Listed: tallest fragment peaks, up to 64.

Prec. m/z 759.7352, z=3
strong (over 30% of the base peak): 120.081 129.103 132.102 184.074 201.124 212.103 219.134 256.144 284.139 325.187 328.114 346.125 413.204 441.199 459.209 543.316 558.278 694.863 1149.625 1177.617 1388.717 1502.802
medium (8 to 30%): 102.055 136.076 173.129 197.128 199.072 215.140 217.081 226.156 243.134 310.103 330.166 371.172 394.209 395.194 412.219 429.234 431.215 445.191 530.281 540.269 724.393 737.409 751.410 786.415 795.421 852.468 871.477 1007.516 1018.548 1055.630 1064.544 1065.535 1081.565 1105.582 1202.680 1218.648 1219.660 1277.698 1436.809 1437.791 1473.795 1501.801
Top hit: ESEIVPWSFFSVRGLPNLSL
Match confidence: 99%
Modifications: none
Molecular formula: C107H161N25O30
Calculated monoisotopic mass: 2276.1841 Da
Matched intensity: 57%
Order not shown by the fragments: E1-S2, P6-F9, S11-L15, P16-L18
Peak identities: 132.102: y1 +L, 219.134: y2 +S, 543.316: y5 +PNL, 1055.630: y10, 1202.680: y11 +F, 217.081: b2 +ES, 346.125: b3 +E, 459.209: b4 +I, 558.278: b5 +V, 201.124: y2-H2O, 429.234: y4-NH3, 199.072: b2-H2O, 328.114: b3-H2O, 441.199: b4-H2O, 540.269: b5-H2O, 1064.544: b19-H2O++, 102.055: a1, 431.215: a4, 530.281: a5, 197.128: int. VP, 212.103: int. PN, 215.140: int. EI-CO, 243.134: int. EI, 256.144: int. PW-CO, 284.139: int. PW, 325.187: int. LPN, 330.166: int. SEI, 371.172: int. PWS, 412.219: int. PNLS, 120.081: imm(F)

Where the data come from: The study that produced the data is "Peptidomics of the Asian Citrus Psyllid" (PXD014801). This sample is of Diaphorina citri origin. The study develops methods to extract endogenous peptides from the Asian citrus psyllid, the insect vector of the bacteria causing Huanglongbing, and describes its native peptidome with a focus on candidate neuropeptides. Phenol, chloroform/methanol and TCA/acetone extraction methods were compared. Peptides analyzed as is, no protease digest. Tandem mass spectra were obtained on Orbitrap Fusion Lumos.